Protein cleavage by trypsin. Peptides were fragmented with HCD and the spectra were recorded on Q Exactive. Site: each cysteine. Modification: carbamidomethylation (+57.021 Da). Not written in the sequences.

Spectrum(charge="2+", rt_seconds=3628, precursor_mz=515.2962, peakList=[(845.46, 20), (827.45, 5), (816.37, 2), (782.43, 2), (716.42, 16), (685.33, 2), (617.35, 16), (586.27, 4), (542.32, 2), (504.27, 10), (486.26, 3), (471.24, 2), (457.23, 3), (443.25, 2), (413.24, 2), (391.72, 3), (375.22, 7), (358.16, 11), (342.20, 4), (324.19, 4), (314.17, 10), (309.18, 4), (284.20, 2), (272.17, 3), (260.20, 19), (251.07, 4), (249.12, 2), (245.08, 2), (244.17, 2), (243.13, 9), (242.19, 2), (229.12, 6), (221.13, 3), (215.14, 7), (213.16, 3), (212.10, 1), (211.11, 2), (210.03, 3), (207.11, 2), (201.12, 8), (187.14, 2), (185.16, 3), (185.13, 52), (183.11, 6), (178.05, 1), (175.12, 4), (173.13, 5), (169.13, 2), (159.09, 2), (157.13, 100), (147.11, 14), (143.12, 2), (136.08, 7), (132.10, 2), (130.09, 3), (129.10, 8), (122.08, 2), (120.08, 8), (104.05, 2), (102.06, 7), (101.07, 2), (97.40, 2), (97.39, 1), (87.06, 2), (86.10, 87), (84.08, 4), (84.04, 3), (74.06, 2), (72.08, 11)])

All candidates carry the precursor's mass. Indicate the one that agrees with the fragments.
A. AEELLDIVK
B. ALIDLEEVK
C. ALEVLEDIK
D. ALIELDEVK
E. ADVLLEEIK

Option: C; peptide: ALEVLEDIK. Matched b and y ions per candidate: 1 for A, 8 for B, 11 for C, 4 for D and 2 for E.

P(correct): 99%
Peak annotations: 147.11 is y1, 260.20 is y2, 375.22 is y3, 504.27 is y4, 617.35 is y5, 309.18 is y5^2, 716.42 is y6, 845.46 is y7, 185.13 is b2, 314.17 is b3, 413.24 is b4, 129.10 is y1-18, 130.09 is y1-17, 242.19 is y2-18, 486.26 is y4-18, 827.45 is y7-18, 157.13 is a2, 185.16 is int. VL-28, 201.12 is int. EV-28, 211.11 is int. EV-18, 213.16 is int. VL, 215.14 is int. LE-28, 229.12 is int. EV, 243.13 is int. LE, 245.08 is int. ED, 324.19 is int. LEV-18, 342.20 is int. LEV, 358.16 is int. LED, 457.23 is int. VLED, 471.24 is int. EVLE, 72.08 is imm. V, 84.04 is imm. E-18, 84.08 is imm. K-17, 86.10 is imm. L/I, 102.06 is imm. E